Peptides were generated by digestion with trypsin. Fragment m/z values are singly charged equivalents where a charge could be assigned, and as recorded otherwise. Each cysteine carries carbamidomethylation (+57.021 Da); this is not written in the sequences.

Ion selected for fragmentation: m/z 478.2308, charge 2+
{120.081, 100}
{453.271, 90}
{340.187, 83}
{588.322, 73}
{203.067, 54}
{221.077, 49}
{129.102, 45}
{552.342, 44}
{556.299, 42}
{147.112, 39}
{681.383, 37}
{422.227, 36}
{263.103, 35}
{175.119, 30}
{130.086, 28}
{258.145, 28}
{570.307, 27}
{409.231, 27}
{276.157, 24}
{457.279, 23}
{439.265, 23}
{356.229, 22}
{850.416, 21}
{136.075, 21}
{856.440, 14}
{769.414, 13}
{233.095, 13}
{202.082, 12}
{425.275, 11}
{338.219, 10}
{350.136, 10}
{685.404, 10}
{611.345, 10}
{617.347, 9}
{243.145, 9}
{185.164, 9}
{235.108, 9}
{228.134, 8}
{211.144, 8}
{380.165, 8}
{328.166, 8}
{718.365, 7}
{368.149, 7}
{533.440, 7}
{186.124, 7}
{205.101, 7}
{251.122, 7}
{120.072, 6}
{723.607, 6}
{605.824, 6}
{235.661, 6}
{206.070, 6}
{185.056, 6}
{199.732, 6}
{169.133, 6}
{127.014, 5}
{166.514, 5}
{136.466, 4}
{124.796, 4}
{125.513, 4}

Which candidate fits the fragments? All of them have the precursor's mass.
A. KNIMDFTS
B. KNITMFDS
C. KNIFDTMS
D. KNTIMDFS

Final answer: B, KNITMFDS.

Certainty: 99%
Matched peaks: y2 = 221.077, y3 = 368.149, b2 = 243.145, b3 = 356.229, b4 = 457.279, b5 = 588.322, b7 = 850.416, y2-H2O = 203.067, y3-H2O = 350.136, b3-H2O = 338.219, b4-H2O = 439.265, b5-H2O = 570.307, b6-NH3 = 718.365, internal TMF = 380.165, imm. F = 120.081